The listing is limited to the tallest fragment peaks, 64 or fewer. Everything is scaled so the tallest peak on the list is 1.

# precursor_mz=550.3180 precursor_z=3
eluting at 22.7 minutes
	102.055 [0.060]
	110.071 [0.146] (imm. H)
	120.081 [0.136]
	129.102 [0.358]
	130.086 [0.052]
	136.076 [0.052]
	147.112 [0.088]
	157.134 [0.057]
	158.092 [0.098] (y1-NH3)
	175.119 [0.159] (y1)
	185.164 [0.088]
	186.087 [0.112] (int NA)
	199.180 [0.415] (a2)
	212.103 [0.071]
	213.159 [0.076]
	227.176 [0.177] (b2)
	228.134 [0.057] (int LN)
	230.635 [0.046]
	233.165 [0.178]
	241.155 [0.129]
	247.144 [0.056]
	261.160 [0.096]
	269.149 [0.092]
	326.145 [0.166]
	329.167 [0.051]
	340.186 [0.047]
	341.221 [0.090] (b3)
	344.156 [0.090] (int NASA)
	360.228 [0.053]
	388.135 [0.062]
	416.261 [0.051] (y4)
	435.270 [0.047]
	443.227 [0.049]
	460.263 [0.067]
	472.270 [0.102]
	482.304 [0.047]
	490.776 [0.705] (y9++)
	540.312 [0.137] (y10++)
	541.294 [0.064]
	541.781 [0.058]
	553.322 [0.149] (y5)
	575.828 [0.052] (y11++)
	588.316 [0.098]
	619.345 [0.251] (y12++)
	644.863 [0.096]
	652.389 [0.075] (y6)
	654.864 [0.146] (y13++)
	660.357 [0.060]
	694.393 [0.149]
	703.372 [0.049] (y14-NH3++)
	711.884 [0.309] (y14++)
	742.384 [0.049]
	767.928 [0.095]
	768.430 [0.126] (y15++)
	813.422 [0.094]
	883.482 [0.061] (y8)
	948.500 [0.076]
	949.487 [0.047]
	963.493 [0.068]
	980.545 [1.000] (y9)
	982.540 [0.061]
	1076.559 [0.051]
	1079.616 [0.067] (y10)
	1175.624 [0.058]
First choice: LLNASAVPCKVHLGAR (99%)
Mods: none; Chemical formula: C72H125N23O19S; Theoretical neutral mass: 1647.9243 Da; Explained intensity: 57%; Bonds covered: 12 of 15; Protein's organism: Akkermansia muciniphila; Residues the ladder does not order: C9-K10, L13-A15

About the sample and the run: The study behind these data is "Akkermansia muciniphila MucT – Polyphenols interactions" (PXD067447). Species: Akkermansia muciniphila ATCC BAA-835. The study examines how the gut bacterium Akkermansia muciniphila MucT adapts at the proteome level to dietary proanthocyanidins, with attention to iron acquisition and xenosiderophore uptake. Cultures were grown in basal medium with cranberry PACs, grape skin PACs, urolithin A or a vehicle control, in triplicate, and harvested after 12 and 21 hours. Enzymatic digestion was performed using trypsin. MS/MS on Orbitrap Exploris 480, fragmentation by HCD.